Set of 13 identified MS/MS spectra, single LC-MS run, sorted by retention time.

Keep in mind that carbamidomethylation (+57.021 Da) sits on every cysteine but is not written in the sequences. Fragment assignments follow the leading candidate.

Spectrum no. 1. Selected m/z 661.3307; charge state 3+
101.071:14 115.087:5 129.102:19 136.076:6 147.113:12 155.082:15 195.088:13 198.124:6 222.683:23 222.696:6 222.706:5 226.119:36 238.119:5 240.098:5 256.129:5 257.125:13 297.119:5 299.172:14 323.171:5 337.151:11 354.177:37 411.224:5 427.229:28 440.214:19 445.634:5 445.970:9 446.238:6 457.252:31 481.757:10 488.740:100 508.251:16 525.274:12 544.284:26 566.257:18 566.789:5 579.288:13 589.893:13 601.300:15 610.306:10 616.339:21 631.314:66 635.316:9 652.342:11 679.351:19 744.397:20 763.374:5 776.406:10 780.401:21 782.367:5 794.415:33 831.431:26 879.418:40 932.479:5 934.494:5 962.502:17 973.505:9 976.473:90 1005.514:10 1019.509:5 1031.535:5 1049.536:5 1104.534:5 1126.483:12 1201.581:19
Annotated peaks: 101.071 -> imm. Q, 129.102 -> y1-H2O, 136.076 -> imm. Y, 147.113 -> y1, 226.119 -> int(PGA), 299.172 -> b3, 323.171 -> int(PPQ), 354.177 -> int(QQP), 411.224 -> y3, 427.229 -> b4, 440.214 -> y7²⁺, 488.740 -> y8²⁺, 508.251 -> int(PQQPG), 566.257 -> int(PPQQD), 579.288 -> int(PQQPGA), 601.300 -> y11²⁺, 635.316 -> b6-NH3, 652.342 -> b6, 763.374 -> b7-NH3, 780.401 -> b7, 782.367 -> y6, 879.418 -> y7, 976.473 -> y8, 1005.514 -> b10, 1104.534 -> y10, 1201.581 -> y11
Possible identities:
1) IGQQPQQPGAPPQQDYTK with an M+1 precursor, probability 0.90
Explained intensity: 53%

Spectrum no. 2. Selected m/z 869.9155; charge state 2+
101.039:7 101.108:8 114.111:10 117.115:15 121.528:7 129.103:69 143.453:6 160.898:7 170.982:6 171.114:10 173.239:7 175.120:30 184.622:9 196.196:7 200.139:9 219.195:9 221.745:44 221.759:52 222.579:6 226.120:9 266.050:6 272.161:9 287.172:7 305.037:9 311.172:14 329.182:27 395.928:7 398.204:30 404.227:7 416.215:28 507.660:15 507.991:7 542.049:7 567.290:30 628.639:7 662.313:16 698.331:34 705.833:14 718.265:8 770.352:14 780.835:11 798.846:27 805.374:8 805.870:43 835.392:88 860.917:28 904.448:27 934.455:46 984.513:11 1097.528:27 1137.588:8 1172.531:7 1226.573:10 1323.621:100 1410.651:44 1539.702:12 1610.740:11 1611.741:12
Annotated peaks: 101.108 -> a1, 175.120 -> y1, 200.139 -> b2, 311.172 -> b3-H2O, 329.182 -> b3, 398.204 -> b4-H2O, 404.227 -> y3, 416.215 -> b4, 567.290 -> y4, 662.313 -> y10²⁺, 698.331 -> y5, 705.833 -> y11²⁺, 770.352 -> y12²⁺, 805.374 -> b7, 805.870 -> y13²⁺, 835.392 -> y6, 860.917 -> prec-H2O²⁺, 904.448 -> b8, 934.455 -> y7, 1097.528 -> y8, 1172.531 -> b10, 1226.573 -> y9, 1323.621 -> y10, 1410.651 -> y11, 1539.702 -> y12, 1610.740 -> y13, 1611.741 -> y13 iso1
Possible identities:
1) KAESPEYVHMYTQR, probability 0.99
Explained intensity: 63%

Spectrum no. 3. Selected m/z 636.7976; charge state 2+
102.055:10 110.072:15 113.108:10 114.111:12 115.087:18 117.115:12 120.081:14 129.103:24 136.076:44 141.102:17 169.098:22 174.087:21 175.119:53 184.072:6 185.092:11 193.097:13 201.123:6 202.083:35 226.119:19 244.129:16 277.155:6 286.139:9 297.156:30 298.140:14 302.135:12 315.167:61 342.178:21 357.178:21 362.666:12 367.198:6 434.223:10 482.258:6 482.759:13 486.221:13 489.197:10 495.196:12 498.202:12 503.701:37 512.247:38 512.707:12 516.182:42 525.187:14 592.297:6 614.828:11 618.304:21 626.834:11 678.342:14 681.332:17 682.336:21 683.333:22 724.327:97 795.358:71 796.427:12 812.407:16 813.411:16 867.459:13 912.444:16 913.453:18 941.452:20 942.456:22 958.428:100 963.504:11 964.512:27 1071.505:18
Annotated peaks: 136.076 -> imm. Y, 141.102 -> int(AP-CO), 169.098 -> int(AP), 174.087 -> a2, 175.119 -> y1, 184.072 -> b2-H2O, 201.123 -> int(SL), 202.083 -> b2, 277.155 -> int(LY), 297.156 -> b3-H2O, 298.140 -> b3-NH3, 315.167 -> b3, 362.666 -> y6²⁺, 512.247 -> y4, 724.327 -> y6, 795.358 -> y7, 958.428 -> y8, 1071.505 -> y9
Possible identities:
1) NSLYAPDYSSR, probability 0.99
Explained intensity: 48%

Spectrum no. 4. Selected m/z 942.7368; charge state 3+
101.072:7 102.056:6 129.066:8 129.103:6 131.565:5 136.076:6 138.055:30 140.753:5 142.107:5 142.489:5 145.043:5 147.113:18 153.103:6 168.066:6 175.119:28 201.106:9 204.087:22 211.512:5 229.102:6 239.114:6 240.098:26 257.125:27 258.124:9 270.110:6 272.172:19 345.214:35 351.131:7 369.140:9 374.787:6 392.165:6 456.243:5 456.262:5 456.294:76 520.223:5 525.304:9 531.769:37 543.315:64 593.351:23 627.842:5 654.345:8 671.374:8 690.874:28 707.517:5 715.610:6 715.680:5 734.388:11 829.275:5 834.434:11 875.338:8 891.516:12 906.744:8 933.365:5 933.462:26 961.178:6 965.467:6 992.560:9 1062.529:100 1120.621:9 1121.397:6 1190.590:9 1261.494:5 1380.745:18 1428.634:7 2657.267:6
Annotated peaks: 101.072 -> imm. Q, 102.056 -> imm. E, 129.103 -> y1-H2O, 136.076 -> imm. Y, 147.113 -> y1, 345.214 -> y3, 392.165 -> int(PMY), 520.223 -> int(QPMY), 525.304 -> y5-H2O, 531.769 -> y9²⁺, 543.315 -> y5, 654.345 -> y6-NH3, 671.374 -> y6, 834.434 -> y7, 875.338 -> b9, 965.467 -> y8, 1062.529 -> y9, 1121.397 -> b11, 1190.590 -> y10
Possible identities:
1) GSGTEEANEDMEEQQQPMYQPTPTK with an M+1 precursor, probability 0.90
Explained intensity: 40%
Likely interfering peptide: EGTESPYQTGQLHPAIR [z=2] - 175.119 -> y1, 456.294 -> y4, 593.351 -> y5, 891.516 -> y8, 992.560 -> y9, 1120.621 -> y10, 1380.745 -> y12, 1428.634 -> b13

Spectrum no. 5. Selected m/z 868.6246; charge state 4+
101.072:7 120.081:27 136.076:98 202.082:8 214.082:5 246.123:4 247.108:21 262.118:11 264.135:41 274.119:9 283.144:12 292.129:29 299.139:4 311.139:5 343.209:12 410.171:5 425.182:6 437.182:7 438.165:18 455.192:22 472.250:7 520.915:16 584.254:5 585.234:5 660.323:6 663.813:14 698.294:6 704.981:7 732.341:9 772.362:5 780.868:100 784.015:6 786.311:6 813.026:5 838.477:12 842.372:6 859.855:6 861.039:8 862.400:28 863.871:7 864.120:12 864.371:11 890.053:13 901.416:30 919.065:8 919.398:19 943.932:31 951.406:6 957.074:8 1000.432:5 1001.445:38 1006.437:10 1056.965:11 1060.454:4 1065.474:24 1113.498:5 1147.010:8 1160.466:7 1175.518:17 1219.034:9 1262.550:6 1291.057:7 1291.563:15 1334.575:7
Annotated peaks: 101.072 -> a1, 120.081 -> imm. F, 136.076 -> imm. Y, 202.082 -> int(NS), 262.118 -> int(FN), 264.135 -> a2, 274.119 -> b2-H2O, 283.144 -> int(YF-CO), 292.129 -> b2, 311.139 -> int(YF), 343.209 -> y3, 425.182 -> int(YFN), 437.182 -> b3-H2O, 438.165 -> b3-NH3, 455.192 -> b3, 472.250 -> y4, 520.915 -> y13³⁺, 584.254 -> b4-H2O, 585.234 -> b4-NH3, 660.323 -> int(PHGRPD), 663.813 -> y11²⁺, 698.294 -> b5-H2O, 732.341 -> y12²⁺, 772.362 -> y13-NH3²⁺, 780.868 -> y13²⁺, 784.015 -> y19³⁺, 786.311 -> b6-NH3, 813.026 -> y20³⁺, 861.039 -> y22³⁺, 862.400 -> y14²⁺, 863.871 -> prec-H2O⁴⁺, 864.120 -> prec-NH3⁴⁺, 864.371 -> prec-NH3⁴⁺ iso1, 890.053 -> y23³⁺, 901.416 -> y7, 919.065 -> y24³⁺, 919.398 -> y24³⁺ iso1, 943.932 -> y15²⁺, 957.074 -> y25³⁺, 1001.445 -> y16²⁺, 1056.965 -> y17-NH3²⁺, 1060.454 -> y27³⁺, 1065.474 -> y17²⁺, 1113.498 -> y9, 1147.010 -> y18²⁺, 1160.466 -> b11-H2O, 1175.518 -> y19²⁺, 1219.034 -> y20²⁺, 1262.550 -> y21²⁺, 1291.057 -> y22²⁺, 1291.563 -> y22²⁺ iso1, 1334.575 -> y23²⁺
Possible identities:
1) QYYFNSSGSSGYQDYYPHGRPDHYEEAPR with an M+1 precursor, probability 0.90
Explained intensity: 90%

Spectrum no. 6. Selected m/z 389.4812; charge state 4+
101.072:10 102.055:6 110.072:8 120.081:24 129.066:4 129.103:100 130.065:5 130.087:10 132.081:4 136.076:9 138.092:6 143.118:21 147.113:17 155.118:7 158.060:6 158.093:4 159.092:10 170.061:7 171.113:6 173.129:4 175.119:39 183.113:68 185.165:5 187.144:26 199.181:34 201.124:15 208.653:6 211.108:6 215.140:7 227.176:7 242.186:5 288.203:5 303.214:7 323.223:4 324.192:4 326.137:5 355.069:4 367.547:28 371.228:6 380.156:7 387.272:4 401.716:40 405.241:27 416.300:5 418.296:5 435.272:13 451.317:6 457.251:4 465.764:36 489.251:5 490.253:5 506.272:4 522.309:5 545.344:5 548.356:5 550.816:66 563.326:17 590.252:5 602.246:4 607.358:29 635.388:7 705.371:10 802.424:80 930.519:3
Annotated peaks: 102.055 -> a1, 143.118 -> int(LG-CO), 158.093 -> y1-NH3, 171.113 -> int(LG), 175.119 -> y1, 199.181 -> int(LL-CO), 201.124 -> a2, 208.653 -> y3²⁺, 211.108 -> b2-H2O, 227.176 -> int(LL), 242.186 -> int(LK), 303.214 -> y2, 324.192 -> b3-H2O, 367.547 -> y9³⁺, 371.228 -> int(EIK), 401.716 -> y6²⁺, 405.241 -> y10³⁺, 416.300 -> y3, 457.251 -> y7-NH3²⁺, 465.764 -> y7²⁺, 522.309 -> y8²⁺, 545.344 -> y4, 550.816 -> y9²⁺, 607.358 -> y10²⁺, 705.371 -> y5, 802.424 -> y6, 930.519 -> y7
Possible identities:
1) EVLLGLKPCEIKR, probability 0.99
Explained intensity: 53%

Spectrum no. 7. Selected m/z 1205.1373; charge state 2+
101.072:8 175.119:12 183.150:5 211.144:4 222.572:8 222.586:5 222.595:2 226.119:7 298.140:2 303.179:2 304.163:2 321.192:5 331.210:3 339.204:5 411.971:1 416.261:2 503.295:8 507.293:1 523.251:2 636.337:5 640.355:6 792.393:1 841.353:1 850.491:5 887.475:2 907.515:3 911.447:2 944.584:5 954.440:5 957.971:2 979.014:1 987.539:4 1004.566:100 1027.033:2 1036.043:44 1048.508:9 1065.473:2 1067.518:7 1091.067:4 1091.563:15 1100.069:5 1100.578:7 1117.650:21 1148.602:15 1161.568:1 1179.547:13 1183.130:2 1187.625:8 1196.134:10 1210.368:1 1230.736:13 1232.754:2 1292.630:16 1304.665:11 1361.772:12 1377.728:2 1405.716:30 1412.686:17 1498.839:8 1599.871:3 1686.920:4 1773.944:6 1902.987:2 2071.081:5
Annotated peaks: 101.072 -> imm. Q, 175.119 -> y1, 183.150 -> a2, 211.144 -> b2, 226.119 -> int(PQ), 298.140 -> int(PAE), 303.179 -> y2, 321.192 -> b3-H2O, 339.204 -> b3, 416.261 -> y3, 503.295 -> y4, 507.293 -> b5, 523.251 -> int(PQPAE), 636.337 -> b6, 640.355 -> y5, 792.393 -> b8-H2O, 850.491 -> y7, 887.475 -> y16²⁺, 907.515 -> y8, 911.447 -> b9, 987.539 -> y9-NH3, 1004.566 -> y9, 1027.033 -> y19-H2O²⁺, 1036.043 -> y19²⁺, 1048.508 -> b10, 1091.067 -> y20-H2O²⁺, 1091.563 -> y20-NH3²⁺, 1100.069 -> y20²⁺, 1100.578 -> y20²⁺ iso1, 1117.650 -> y10, 1148.602 -> y21²⁺, 1179.547 -> b11, 1196.134 -> prec-H2O²⁺, 1230.736 -> y11, 1292.630 -> b12, 1361.772 -> y12, 1377.728 -> a13, 1405.716 -> b13, 1498.839 -> y13, 1599.871 -> y14, 1686.920 -> y15, 1773.944 -> y16, 1902.987 -> y17, 2071.081 -> y19
Possible identities:
1) LPQPAESSTHMLLPGPLHSLQR, probability 0.99
Explained intensity: 84%

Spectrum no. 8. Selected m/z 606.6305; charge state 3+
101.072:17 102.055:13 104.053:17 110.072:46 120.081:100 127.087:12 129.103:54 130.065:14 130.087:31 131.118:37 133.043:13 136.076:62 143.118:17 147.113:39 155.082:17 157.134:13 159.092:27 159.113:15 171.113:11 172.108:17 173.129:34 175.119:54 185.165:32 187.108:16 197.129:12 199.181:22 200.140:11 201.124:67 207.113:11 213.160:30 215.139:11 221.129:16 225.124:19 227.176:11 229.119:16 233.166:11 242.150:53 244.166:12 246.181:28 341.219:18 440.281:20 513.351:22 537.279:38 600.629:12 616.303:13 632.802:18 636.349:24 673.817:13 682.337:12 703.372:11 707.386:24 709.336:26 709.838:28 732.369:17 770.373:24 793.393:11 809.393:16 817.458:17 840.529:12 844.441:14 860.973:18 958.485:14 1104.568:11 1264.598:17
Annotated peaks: 101.072 -> a1, 110.072 -> imm. H, 120.081 -> imm. F, 133.043 -> imm. C(cam), 172.108 -> a2, 175.119 -> y1, 537.279 -> y5, 616.303 -> y11²⁺, 636.349 -> y6, 673.817 -> y12²⁺, 707.386 -> y7, 709.336 -> y13²⁺, 709.838 -> y13²⁺ iso1, 809.393 -> y15²⁺, 844.441 -> y8, 958.485 -> y9
Possible identities:
1) QASLADCLNHAVGFASR with an M+1 precursor, probability 0.90
Explained intensity: 31%

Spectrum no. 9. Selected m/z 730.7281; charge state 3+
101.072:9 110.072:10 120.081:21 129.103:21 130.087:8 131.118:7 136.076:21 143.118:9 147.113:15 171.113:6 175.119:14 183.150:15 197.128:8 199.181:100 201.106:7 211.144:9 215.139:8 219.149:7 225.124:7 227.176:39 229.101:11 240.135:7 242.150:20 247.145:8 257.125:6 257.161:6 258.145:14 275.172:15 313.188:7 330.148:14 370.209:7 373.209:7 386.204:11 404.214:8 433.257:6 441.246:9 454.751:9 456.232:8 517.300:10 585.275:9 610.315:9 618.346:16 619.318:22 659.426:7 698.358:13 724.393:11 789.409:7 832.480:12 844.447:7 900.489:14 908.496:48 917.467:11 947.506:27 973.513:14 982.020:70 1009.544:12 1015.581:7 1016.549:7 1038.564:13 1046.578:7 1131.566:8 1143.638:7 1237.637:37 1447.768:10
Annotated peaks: 101.072 -> imm. Q, 129.103 -> y1-H2O, 130.087 -> y1-NH3, 136.076 -> imm. Y, 147.113 -> y1, 197.128 -> int(TL-H2O), 199.181 -> a2, 201.106 -> int(PM-CO), 215.139 -> int(TL), 227.176 -> b2, 229.101 -> int(PM), 257.125 -> int(QQ), 257.161 -> y2-H2O, 258.145 -> y2-NH3, 275.172 -> y2, 386.204 -> y3-H2O, 404.214 -> y3, 433.257 -> int(YLR), 517.300 -> y4, 618.346 -> y5, 659.426 -> b5, 832.480 -> y7, 900.489 -> y15²⁺, 947.506 -> y8, 973.513 -> y16-NH3²⁺, 982.020 -> y16²⁺, 1015.581 -> b8, 1038.564 -> y17²⁺, 1046.578 -> y9, 1143.638 -> b9
Possible identities:
1) IIYLRPMQQVDTLTLEQK with an M+1 precursor, probability 0.90
Explained intensity: 56%

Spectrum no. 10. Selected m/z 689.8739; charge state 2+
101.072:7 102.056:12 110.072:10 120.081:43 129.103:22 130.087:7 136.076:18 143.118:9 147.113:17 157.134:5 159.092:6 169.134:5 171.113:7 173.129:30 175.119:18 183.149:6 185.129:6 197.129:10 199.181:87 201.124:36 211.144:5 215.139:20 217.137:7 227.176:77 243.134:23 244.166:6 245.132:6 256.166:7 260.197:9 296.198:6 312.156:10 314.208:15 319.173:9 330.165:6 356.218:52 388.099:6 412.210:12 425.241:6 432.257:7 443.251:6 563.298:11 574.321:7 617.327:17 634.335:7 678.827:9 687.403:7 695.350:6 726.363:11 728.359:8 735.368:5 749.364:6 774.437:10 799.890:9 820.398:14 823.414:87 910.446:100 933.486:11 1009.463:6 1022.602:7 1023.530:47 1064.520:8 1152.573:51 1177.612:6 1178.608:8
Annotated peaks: 102.056 -> imm. E, 136.076 -> imm. Y, 173.129 -> int(IS-CO), 175.119 -> y1, 199.181 -> a2, 201.124 -> int(IS), 215.139 -> int(LE-CO), 217.137 -> int(ML-CO), 227.176 -> b2, 243.134 -> int(LE), 245.132 -> int(ML), 312.156 -> int(EIS-H2O), 319.173 -> y3, 330.165 -> int(EIS), 356.218 -> b3, 412.210 -> y7²⁺, 432.257 -> y4, 443.251 -> int(LEIS), 563.298 -> y5, 726.363 -> y6, 823.414 -> y7, 910.446 -> y8, 1023.530 -> y9, 1152.573 -> y10
Possible identities:
1) LLEISPYMLSGR, probability 0.99
Explained intensity: 67%

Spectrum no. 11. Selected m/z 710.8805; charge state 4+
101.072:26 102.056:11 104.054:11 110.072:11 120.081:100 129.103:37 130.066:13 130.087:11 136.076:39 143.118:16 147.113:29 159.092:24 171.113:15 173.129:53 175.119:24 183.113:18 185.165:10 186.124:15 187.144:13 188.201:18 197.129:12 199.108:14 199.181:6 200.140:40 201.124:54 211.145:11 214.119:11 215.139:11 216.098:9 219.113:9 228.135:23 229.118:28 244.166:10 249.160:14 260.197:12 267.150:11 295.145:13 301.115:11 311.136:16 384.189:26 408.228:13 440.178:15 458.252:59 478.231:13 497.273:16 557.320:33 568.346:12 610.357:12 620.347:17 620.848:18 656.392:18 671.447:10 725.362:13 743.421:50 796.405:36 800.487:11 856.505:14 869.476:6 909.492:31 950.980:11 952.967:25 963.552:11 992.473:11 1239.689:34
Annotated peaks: 101.072 -> imm. Q, 159.092 -> imm. W, 173.129 -> a2, 175.119 -> y1, 183.113 -> b2-H2O, 201.124 -> b2, 301.115 -> int(GDQ), 384.189 -> int(PTGQ), 458.252 -> y3, 497.273 -> b5-H2O, 557.320 -> y4, 610.357 -> b6-H2O, 620.347 -> y11²⁺, 620.848 -> y11²⁺ iso1, 656.392 -> y5, 743.421 -> y6, 856.505 -> y7, 1239.689 -> y11
Possible identities:
1) TVVNTITGSTNVGDQLPTGQLSVVPWR with an M+1 precursor, probability 0.90
Explained intensity: 38%

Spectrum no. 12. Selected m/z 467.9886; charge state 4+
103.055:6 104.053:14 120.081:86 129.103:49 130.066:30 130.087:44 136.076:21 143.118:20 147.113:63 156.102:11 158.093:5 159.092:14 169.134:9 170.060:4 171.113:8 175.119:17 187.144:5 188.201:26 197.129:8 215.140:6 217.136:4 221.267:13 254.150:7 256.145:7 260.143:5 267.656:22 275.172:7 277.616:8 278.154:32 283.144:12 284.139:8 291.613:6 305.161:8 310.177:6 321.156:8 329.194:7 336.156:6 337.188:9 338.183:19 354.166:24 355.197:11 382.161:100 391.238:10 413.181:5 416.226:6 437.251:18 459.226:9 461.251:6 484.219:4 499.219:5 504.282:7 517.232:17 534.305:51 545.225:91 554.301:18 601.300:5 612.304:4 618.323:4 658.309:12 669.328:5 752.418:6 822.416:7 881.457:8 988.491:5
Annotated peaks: 120.081 -> imm. F, 136.076 -> imm. Y, 158.093 -> y1-NH3, 159.092 -> imm. W, 175.119 -> y1, 267.656 -> y4²⁺, 321.156 -> y2-NH3, 338.183 -> y2, 413.181 -> int(PWE), 437.251 -> y3, 484.219 -> int(PWEA), 504.282 -> b4, 534.305 -> y4, 601.300 -> b5-NH3, 618.323 -> b5, 881.457 -> y7, 988.491 -> b8
Possible identities:
1) KFDLNSPWEAFPVYR, probability 0.99
Explained intensity: 28%

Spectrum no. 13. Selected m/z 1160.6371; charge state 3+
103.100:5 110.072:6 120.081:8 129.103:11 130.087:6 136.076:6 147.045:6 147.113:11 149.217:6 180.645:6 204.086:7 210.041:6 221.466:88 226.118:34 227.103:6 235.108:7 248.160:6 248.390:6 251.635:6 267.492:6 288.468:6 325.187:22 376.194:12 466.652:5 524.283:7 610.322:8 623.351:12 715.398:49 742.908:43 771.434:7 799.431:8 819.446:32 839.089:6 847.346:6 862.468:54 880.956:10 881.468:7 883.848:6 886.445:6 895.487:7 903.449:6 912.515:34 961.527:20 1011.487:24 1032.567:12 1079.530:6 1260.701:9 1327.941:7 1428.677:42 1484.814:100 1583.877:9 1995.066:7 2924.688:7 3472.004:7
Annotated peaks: 120.081 -> imm. F, 129.103 -> y1-H2O, 130.087 -> y1-NH3, 147.113 -> y1, 226.118 -> int(PQ), 227.103 -> int(PE), 248.160 -> y2, 325.187 -> int(VPQ), 524.283 -> int(PQVQA), 623.351 -> int(PQVQAV), 715.398 -> y7, 742.908 -> y14²⁺, 771.434 -> a7, 799.431 -> b7, 862.468 -> y8, 895.487 -> b8-NH3, 912.515 -> b8, 961.527 -> y9, 1032.567 -> y10, 1484.814 -> y14, 1583.877 -> y15, 1995.066 -> b20
Possible identities:
1) IKQDSNLIGPEGGVLSSTVVPQVQAVFPEGALTK with an M+1 precursor, probability 0.90
Explained intensity: 56%

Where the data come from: Sampled organism(s): Homo sapiens. Experimental condition: material: kidney tissue; method: LC-MS/MS, Q Exactive HF. Cleavage enzyme: trypsin. Tandem mass spectra were obtained by HCD.